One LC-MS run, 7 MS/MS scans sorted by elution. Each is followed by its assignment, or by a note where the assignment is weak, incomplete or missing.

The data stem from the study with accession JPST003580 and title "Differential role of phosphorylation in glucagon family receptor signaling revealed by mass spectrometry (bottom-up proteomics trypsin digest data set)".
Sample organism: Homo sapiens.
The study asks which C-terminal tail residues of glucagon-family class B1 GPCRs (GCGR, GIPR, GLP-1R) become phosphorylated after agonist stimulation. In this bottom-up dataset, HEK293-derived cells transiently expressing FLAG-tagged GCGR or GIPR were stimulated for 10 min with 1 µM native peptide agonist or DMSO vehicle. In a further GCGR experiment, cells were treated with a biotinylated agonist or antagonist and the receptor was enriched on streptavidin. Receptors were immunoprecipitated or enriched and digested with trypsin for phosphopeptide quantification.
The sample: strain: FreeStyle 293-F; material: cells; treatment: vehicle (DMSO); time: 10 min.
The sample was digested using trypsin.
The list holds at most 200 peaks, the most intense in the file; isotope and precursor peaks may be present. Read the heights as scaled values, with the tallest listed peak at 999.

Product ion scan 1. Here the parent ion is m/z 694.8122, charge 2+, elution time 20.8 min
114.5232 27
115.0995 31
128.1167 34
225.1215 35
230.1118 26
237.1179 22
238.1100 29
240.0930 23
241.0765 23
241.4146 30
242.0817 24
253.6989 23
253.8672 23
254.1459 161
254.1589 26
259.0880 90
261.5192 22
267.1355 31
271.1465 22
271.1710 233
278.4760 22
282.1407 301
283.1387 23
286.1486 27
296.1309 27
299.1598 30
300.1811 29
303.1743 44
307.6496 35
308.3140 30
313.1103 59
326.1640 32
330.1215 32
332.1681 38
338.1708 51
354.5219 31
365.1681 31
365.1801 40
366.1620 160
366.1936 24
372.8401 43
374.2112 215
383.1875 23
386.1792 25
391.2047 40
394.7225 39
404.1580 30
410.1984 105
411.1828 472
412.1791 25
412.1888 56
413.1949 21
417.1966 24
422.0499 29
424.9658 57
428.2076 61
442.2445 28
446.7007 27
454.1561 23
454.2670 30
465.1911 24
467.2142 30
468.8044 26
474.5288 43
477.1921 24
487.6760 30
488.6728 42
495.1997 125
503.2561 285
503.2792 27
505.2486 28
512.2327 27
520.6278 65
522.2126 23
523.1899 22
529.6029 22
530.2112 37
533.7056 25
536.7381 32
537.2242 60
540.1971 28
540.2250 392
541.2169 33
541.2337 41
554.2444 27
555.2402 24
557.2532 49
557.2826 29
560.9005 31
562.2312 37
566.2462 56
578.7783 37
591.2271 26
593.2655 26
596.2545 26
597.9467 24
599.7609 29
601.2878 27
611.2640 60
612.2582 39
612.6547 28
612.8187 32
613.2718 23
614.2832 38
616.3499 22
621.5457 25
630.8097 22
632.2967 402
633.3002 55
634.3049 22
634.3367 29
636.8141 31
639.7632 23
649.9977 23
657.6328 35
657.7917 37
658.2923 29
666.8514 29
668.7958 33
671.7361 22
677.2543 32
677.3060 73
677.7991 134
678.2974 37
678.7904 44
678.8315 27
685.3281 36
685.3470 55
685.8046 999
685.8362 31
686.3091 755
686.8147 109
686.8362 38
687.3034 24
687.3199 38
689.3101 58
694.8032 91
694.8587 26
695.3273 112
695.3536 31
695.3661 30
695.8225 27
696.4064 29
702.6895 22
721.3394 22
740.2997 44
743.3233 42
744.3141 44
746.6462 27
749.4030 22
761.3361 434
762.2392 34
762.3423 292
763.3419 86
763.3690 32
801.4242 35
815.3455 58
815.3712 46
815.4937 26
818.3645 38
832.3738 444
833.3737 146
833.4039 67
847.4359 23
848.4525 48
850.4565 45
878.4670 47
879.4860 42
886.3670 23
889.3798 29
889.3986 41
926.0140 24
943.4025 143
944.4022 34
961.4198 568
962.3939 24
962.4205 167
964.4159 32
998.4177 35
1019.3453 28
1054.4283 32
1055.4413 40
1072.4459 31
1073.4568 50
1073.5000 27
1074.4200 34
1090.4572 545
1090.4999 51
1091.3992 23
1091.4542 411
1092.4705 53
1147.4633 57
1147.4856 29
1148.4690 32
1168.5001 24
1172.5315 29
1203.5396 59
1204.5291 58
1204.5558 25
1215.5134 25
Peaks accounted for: [(271.17, "a2+"), (282.14, "b2-NH3+"), (286.15, "y2-NH3+"), (303.17, "y2+"), (307.65, "y5-H2O++"), (374.21, "y3+"), (410.20, "b3-H2O+"), (411.18, "b3-NH3+"), (412.19, "b3-NH3+ 13C"), (413.19, "b3-NH3+ 13C2"), (428.21, "b3+"), (503.26, "y4+"), (537.22, "y9-NH3++"), (540.23, "b4-NH3+"), (557.25, "b4+"), (593.27, "y10-H2O++"), (611.26, "b5-NH3+"), (614.28, "y5-H2O+"), (632.30, "y5+"), (633.30, "y5+ 13C"), (634.30, "y5+ 13C2"), (685.80, "parent-H2O++"), (686.31, "parent-H2O++ 13C"), (686.81, "parent-H2O++ 13C2"), (687.32, "parent-H2O++ 13C3"), (740.30, "b6-NH3+"), (743.32, "y6-H2O+"), (744.31, "y6-NH3+"), (761.34, "y6+"), (762.34, "y6+ 13C"), (763.34, "y6+ 13C2"), (815.35, "y7-NH3+"), (832.37, "y7+"), (833.37, "y7+ 13C"), (886.37, "b7+"), (943.40, "y8-H2O+"), (944.40, "y8-H2O+ 13C"), (961.42, "y8+"), (962.42, "y8+ 13C"), (1072.45, "y9-H2O+"), (1090.46, "y9+"), (1091.45, "y9+ 13C"), (1203.54, "y10+")]
Peptide call: [Carbamidomethyl]-QLEEAEEEAQR 0.75; something unlisted 0.25

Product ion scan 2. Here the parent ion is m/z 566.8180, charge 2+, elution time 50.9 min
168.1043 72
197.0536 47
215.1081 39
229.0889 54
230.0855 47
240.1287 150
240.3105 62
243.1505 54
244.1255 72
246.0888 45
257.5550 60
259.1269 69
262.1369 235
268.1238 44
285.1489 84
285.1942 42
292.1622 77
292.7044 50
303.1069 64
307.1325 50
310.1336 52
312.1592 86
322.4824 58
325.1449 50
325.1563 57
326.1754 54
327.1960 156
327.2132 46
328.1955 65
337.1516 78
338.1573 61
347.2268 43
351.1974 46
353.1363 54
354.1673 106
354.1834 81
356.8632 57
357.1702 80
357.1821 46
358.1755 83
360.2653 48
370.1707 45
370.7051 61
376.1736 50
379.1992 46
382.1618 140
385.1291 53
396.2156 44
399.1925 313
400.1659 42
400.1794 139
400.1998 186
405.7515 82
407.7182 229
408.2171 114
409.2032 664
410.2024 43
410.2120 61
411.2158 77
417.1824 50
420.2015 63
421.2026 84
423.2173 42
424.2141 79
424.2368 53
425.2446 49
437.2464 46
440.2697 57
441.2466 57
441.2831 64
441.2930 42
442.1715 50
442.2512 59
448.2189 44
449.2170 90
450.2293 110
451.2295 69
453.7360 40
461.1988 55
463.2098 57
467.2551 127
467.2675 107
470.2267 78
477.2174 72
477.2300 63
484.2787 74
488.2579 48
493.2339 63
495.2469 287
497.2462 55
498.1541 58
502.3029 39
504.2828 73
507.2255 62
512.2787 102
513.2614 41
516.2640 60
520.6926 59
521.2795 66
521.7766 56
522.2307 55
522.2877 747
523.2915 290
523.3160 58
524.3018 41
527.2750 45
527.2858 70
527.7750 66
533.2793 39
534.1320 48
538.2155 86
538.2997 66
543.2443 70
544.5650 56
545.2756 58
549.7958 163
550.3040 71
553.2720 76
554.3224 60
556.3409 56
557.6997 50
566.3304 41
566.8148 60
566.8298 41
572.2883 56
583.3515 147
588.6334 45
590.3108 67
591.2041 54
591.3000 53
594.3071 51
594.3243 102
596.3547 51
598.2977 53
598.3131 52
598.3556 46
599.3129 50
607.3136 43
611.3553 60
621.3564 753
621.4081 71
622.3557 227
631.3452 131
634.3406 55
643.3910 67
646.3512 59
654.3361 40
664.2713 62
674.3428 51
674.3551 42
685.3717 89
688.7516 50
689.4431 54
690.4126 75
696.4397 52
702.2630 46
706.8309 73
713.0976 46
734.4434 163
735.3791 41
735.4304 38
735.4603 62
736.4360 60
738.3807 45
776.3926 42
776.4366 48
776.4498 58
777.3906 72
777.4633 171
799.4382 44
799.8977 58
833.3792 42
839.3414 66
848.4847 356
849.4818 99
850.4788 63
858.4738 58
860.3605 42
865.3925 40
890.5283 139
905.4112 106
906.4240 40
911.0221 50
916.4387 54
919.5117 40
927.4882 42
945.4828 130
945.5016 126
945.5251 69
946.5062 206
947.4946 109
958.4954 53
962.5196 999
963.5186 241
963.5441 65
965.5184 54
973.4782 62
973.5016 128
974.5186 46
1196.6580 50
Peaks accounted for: [(229.09, "int(NN)"), (244.13, "y2-H2O+"), (262.14, "y2+"), (268.12, "b2-NH3+"), (285.15, "b2+"), (382.16, "b3-NH3+"), (399.19, "b3+"), (400.20, "b3+ 13C"), (409.20, "y3+"), (410.20, "y3+ 13C"), (495.25, "b4-NH3+"), (504.28, "y4-H2O+"), (512.28, "b4+"), (522.29, "y4+"), (523.29, "y4+ 13C"), (566.81, "parent++"), (583.35, "a5+"), (594.32, "b5-NH3+"), (611.36, "b5+"), (621.36, "y5+"), (622.36, "y5+ 13C"), (734.44, "y6+"), (848.48, "y7+"), (849.48, "y7+ 13C"), (850.48, "y7+ 13C2"), (945.50, "y8-NH3+"), (962.52, "y8+"), (963.52, "y8+ 13C")]
Peptide call: [Carbamidomethyl]-LNNLVLFDK 0.85; something unlisted 0.15
Elemental formula: C52H85N13O15 | Backbone bonds with an ion: 7 of 8

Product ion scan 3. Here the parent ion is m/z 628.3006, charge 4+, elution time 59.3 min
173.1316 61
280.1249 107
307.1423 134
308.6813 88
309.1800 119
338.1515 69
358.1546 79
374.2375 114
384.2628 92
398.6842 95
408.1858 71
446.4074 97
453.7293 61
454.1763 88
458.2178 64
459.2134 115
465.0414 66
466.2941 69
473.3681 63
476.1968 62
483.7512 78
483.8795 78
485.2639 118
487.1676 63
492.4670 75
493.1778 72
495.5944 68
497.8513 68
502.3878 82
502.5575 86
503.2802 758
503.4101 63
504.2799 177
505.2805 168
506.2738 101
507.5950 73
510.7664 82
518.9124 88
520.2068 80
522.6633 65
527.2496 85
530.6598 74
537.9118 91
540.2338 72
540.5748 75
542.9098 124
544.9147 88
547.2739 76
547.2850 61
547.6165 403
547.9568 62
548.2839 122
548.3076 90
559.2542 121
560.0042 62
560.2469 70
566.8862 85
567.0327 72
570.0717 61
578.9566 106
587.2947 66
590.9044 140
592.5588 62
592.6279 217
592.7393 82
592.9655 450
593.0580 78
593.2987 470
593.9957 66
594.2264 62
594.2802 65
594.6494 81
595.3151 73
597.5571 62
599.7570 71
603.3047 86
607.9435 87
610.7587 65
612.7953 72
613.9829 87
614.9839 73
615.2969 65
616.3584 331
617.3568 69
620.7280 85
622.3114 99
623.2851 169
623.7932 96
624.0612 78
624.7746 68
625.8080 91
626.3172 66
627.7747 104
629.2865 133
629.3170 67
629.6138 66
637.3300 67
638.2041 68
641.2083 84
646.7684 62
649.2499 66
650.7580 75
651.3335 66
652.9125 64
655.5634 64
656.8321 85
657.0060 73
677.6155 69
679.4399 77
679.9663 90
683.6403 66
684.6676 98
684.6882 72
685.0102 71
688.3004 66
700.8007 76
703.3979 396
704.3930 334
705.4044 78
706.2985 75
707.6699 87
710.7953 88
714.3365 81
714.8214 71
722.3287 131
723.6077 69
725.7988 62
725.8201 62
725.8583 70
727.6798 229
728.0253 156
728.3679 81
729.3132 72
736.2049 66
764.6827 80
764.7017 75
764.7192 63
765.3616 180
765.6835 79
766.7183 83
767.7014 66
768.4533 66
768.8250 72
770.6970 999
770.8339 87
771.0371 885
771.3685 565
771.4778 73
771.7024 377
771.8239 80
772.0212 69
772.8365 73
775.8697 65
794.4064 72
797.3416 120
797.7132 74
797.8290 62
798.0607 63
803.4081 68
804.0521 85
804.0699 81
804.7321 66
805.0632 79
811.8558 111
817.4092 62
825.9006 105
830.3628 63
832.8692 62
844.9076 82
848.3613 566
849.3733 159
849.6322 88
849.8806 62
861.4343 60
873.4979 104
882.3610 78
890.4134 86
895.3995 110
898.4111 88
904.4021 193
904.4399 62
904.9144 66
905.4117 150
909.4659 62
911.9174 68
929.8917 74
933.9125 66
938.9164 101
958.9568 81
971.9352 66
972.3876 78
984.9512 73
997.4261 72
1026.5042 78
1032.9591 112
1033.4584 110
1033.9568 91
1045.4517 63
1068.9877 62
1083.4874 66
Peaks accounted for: [(308.68, "y5++"), (374.24, "y3+"), (458.22, "int(SLEQ)"), (459.21, "b4+"), (485.26, "y4-H2O+"), (503.28, "y4+"), (504.28, "y4+ 13C"), (616.36, "y5+"), (617.36, "y5+ 13C"), (624.06, "parent-NH3++++"), (684.67, "y19+++"), (703.40, "y6+"), (727.68, "y20+++"), (768.83, "b14++"), (770.70, "y21+++"), (771.04, "y21+++ 13C"), (771.37, "y21+++ 13C2"), (771.70, "y21+++ 13C3"), (873.50, "y8+"), (895.40, "b17-H2O++"), (904.40, "b17++"), (911.92, "y17-NH3++"), (938.92, "b18-H2O++"), (1026.50, "y19++"), (1068.99, "b20++")]
Peptide call: TVEEVLGHFGVNESTGLSLEQVK and a calcium ion in place of two protons (+37.947 Da), position not fixed by the fragments 0.40; something unlisted 0.60

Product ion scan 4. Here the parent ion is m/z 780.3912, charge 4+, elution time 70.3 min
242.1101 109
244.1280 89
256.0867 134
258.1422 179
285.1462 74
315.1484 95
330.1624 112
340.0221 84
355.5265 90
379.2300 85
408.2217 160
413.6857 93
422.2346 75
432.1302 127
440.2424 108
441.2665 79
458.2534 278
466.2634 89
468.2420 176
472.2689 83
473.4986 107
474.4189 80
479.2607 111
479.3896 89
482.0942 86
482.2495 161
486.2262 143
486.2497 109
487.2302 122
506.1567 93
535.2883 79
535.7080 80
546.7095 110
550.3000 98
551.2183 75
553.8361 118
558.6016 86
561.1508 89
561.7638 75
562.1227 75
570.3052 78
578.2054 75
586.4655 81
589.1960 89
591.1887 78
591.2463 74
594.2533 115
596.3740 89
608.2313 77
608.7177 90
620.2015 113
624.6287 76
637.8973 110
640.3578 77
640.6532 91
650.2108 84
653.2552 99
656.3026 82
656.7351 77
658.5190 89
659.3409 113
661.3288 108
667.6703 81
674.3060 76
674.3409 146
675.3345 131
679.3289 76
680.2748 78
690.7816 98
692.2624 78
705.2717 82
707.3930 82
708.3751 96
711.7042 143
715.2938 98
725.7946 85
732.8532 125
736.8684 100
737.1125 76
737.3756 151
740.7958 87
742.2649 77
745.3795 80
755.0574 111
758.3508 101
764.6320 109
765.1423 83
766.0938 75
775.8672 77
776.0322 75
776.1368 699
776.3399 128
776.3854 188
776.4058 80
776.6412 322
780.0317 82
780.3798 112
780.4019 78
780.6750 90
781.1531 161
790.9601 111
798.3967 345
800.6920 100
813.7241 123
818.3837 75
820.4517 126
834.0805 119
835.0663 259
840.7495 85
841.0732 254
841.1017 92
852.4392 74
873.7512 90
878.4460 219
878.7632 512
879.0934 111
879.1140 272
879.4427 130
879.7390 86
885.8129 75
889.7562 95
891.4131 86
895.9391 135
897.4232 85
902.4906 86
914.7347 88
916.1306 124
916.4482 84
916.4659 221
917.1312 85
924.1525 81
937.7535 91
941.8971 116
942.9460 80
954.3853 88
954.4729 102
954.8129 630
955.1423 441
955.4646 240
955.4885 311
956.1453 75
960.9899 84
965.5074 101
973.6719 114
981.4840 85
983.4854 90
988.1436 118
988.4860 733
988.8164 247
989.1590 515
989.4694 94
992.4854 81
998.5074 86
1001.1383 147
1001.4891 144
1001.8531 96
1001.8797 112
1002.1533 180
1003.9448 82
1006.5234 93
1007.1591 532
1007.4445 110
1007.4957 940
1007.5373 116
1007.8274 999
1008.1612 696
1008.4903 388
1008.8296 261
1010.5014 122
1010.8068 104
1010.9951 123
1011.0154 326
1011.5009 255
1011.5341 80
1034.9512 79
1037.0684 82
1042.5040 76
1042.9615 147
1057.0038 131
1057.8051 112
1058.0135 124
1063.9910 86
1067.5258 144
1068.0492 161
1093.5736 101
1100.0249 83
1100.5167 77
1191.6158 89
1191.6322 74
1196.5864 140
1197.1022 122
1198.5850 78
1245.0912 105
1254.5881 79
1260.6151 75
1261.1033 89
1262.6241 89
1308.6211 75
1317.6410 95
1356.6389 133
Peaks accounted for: [(244.13, "y2-NH3+"), (258.14, "b3+"), (330.16, "int(TDL)"), (408.22, "y3+"), (468.24, "b5-H2O+"), (479.26, "y4+"), (486.25, "b5+"), (550.30, "y5+"), (711.70, "y18+++"), (776.14, "parent-NH3++++"), (776.39, "parent-NH3++++ 13C"), (776.64, "parent-NH3++++ 13C2"), (840.75, "y21+++"), (878.45, "y22+++"), (895.94, "y15++"), (916.13, "y23+++"), (916.47, "y23+++ 13C"), (954.47, "y24+++"), (955.46, "b16-H2O++"), (988.14, "y25+++"), (1001.49, "y17-H2O++"), (1007.16, "y26+++"), (1007.50, "y26+++ 13C"), (1007.83, "y26+++ 13C2"), (1008.16, "y26+++ 13C3"), (1010.50, "y17++"), (1011.00, "y17++ 13C"), (1011.50, "y17++ 13C2"), (1191.63, "y11+"), (1260.62, "y21++"), (1308.62, "y22-NH3++")]
Peptide call: VGTDLLEEEITKFEEH[Carbamidomethyl]VQSVDIAAFNK 0.20; VGTDLLEEEITKFEEHVQSVD[Carbamidomethyl]IAAFNK 0.05; VGTDLLEEEITKFEE[Carbamidomethyl]HVQSVDIAAFNK 0.05; VGTDLLEEEITKFE[Carbamidomethyl]EHVQSVDIAAFNK 0.05; something unlisted 0.65
These differ only in where the modification sits.

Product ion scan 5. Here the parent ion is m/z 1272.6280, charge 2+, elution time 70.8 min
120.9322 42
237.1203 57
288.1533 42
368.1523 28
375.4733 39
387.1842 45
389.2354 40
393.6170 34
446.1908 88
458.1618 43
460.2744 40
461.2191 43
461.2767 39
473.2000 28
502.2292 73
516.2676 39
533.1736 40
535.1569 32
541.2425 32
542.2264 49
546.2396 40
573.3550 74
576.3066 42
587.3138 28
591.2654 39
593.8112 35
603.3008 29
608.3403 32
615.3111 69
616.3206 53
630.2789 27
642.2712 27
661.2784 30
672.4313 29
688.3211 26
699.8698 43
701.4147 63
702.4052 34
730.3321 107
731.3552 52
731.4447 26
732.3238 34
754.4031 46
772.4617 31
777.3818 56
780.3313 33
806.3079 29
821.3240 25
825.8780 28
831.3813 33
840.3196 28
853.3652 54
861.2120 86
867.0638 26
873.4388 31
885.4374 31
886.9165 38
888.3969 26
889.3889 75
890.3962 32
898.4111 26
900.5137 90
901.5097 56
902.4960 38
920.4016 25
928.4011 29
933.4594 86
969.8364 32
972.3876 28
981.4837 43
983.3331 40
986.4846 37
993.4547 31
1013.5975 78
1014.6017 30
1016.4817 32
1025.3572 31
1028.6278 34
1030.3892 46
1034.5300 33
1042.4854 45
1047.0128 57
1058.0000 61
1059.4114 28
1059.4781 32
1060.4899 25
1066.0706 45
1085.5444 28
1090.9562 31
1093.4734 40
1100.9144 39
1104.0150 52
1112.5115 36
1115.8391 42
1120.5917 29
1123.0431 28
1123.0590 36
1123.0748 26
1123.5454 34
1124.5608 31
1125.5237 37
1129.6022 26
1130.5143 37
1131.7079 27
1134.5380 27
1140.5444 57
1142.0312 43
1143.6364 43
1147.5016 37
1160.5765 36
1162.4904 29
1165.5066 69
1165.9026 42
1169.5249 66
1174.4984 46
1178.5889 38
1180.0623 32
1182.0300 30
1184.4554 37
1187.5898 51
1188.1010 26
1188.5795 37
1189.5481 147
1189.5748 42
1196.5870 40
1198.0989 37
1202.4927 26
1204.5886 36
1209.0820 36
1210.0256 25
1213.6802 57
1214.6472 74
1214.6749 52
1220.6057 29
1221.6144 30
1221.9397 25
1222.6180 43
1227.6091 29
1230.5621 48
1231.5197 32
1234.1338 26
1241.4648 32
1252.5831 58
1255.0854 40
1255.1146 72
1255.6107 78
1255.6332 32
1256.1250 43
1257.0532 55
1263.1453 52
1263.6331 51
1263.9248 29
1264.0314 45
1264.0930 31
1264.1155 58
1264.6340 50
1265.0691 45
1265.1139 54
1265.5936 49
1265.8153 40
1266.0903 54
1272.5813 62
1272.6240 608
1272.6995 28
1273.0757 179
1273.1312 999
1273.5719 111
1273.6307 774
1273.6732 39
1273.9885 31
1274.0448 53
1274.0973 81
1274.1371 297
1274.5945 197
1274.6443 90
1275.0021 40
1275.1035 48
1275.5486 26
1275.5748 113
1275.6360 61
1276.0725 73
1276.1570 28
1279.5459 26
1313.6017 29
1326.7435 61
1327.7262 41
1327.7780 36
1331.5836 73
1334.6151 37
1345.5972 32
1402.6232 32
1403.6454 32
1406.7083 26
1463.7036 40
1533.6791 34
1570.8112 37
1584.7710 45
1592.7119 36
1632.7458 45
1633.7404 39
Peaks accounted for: [(389.24, "y3+"), (460.27, "y4+"), (573.36, "y5+"), (642.27, "b6-H2O+"), (701.41, "y6+"), (772.46, "y7+"), (888.40, "b8+"), (900.51, "y8+"), (901.51, "y8+ 13C"), (1013.60, "y9+"), (1014.60, "y9+ 13C"), (1085.54, "y20-H2O++"), (1123.06, "y21++"), (1178.59, "y22-H2O++"), (1187.59, "y22++"), (1188.10, "y22++ 13C"), (1213.68, "y11+"), (1214.67, "y11+ 13C"), (1264.12, "parent-NH3++"), (1272.62, "parent++"), (1273.13, "parent++ 13C"), (1273.63, "parent++ 13C2"), (1313.60, "b12-H2O+"), (1326.74, "y12+"), (1331.58, "b12+"), (1402.62, "b13+")]
Peptide call: [Carbamidomethyl]-LEGDSTDLSDQIAELQAQIAELK 0.30; something unlisted 0.70

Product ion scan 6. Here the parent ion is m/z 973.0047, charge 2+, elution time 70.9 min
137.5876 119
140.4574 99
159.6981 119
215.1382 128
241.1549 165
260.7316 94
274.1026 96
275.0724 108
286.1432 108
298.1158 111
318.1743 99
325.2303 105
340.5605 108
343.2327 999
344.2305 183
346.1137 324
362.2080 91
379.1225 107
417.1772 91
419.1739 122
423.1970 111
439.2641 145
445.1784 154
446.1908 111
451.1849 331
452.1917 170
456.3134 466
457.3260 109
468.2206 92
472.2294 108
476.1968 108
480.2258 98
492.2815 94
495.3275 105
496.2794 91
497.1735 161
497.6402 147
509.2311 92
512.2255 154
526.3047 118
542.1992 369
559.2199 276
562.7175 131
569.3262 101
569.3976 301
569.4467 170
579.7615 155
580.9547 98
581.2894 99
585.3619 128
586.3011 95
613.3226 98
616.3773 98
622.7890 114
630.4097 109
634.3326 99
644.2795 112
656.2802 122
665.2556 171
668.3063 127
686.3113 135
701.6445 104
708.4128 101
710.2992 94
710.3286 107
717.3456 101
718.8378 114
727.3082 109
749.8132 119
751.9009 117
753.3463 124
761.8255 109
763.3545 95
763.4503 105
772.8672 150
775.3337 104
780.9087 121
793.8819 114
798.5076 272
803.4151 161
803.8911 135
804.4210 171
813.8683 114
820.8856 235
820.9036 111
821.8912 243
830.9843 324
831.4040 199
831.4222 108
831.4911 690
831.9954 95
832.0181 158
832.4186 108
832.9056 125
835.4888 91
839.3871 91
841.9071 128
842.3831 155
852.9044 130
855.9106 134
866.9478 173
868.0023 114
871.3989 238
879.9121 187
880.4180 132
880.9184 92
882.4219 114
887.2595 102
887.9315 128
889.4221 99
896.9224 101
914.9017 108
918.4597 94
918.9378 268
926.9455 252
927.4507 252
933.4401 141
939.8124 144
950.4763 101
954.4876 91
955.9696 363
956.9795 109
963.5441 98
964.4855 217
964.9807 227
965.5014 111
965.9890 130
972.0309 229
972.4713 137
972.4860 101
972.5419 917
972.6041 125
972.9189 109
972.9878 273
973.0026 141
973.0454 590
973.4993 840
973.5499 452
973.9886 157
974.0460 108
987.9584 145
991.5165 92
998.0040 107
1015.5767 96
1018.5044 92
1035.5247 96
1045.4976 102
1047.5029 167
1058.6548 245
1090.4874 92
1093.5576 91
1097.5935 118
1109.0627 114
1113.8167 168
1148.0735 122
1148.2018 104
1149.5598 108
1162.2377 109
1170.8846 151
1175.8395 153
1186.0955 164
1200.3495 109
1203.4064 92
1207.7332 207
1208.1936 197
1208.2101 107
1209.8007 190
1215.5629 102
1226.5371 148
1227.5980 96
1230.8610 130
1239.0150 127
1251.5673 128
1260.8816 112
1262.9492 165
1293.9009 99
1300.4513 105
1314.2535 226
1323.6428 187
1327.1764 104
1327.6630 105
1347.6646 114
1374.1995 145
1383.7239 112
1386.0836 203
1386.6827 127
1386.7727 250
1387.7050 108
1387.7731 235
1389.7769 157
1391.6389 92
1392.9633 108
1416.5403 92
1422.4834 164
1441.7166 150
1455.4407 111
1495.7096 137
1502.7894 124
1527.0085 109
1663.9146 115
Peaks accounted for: [(343.23, "y3+"), (346.11, "int(AC[Carbamidomethyl]N)"), (362.21, "int(FIT)"), (445.18, "b4+"), (456.31, "y4+"), (476.20, "int(PAC[Carbamidomethyl]F)"), (542.20, "b5-NH3+"), (559.22, "b5+"), (569.40, "y5+"), (656.28, "b6+"), (710.30, "b7-NH3+"), (727.31, "b7+"), (798.51, "y7+"), (964.49, "parent-NH3++"), (964.98, "parent-NH3++ 13C"), (973.00, "parent++"), (1058.65, "y9+"), (1386.77, "y12+"), (1387.77, "y12+ 13C")]
Peptide call: [Carbamidomethyl]-GVAC[Carbamidomethyl]NPAC[Carbamidomethyl]FITQLLPVK 0.70; something unlisted 0.30

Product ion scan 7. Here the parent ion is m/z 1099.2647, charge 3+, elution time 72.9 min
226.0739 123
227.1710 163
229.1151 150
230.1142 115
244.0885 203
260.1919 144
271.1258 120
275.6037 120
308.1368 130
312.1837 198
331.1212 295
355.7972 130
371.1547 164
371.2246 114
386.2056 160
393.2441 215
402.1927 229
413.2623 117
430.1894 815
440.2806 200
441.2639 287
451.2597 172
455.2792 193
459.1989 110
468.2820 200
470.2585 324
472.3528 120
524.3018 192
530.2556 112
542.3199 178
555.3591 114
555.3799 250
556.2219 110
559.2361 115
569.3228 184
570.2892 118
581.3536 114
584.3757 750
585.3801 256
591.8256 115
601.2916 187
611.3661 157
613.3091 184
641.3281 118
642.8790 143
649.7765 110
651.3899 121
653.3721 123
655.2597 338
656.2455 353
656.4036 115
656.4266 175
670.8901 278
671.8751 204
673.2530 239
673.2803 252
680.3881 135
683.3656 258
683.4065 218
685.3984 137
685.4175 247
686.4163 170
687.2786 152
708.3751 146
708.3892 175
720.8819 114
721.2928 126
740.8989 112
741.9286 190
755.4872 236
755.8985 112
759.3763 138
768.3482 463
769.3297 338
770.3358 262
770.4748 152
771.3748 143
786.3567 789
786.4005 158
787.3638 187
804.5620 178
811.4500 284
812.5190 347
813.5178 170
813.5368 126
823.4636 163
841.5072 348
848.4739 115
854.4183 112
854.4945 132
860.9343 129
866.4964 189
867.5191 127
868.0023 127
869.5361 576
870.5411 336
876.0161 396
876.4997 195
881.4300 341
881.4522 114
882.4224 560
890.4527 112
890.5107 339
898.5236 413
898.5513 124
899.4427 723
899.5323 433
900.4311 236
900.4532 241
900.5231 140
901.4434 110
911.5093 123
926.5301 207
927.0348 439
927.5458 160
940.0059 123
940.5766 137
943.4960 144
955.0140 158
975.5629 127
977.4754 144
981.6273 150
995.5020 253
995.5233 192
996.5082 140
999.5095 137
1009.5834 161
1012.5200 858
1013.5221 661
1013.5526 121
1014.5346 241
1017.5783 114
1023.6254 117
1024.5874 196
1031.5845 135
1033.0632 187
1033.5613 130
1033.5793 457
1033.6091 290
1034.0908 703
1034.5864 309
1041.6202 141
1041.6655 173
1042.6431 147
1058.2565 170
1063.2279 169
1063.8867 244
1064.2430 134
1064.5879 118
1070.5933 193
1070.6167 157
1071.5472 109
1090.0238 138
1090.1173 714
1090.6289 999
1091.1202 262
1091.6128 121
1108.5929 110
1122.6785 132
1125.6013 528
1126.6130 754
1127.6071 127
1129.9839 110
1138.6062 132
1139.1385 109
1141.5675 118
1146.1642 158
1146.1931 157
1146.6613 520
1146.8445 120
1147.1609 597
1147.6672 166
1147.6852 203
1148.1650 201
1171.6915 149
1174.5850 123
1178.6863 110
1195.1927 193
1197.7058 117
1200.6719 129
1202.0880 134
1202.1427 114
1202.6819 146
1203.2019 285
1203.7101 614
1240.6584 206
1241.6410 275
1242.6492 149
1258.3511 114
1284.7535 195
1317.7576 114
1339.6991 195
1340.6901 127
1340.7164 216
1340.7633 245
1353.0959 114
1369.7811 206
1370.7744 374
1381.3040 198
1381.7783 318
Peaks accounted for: [(230.11, "int(TAG)"), (260.19, "y2+"), (331.12, "b3+"), (371.22, "int(LSLG)"), (402.19, "a4+"), (430.19, "b4+"), (468.28, "int(PLSLG)"), (470.26, "int(QDLL)"), (472.35, "y4+"), (555.38, "y5-H2O+"), (655.26, "b6-H2O+"), (656.25, "b6-NH3+"), (673.28, "b6+"), (768.35, "b7-H2O+"), (769.33, "b7-NH3+"), (770.34, "b7-NH3+ 13C"), (786.36, "b7+"), (787.36, "b7+ 13C"), (823.46, "y16++"), (881.43, "b8-H2O+"), (882.42, "b8-NH3+"), (899.44, "b8+"), (899.53, "y8-H2O+"), (900.45, "b8+ 13C"), (900.52, "y8-NH3+"), (995.50, "b9-NH3+"), (996.51, "b9-NH3+ 13C"), (1012.52, "b9+"), (1013.52, "b9+ 13C"), (1108.59, "b10-NH3+"), (1125.60, "b10+"), (1146.66, "y11+"), (1147.67, "y11+ 13C"), (1240.66, "b11+"), (1339.70, "b12+"), (1369.78, "y26++"), (1370.77, "y13-H2O+")]
Peptide call: SENVQDLLLLDVTPLSLGIETAGGVM[Carbamidomethyl]TVLIK 0.35; something unlisted 0.65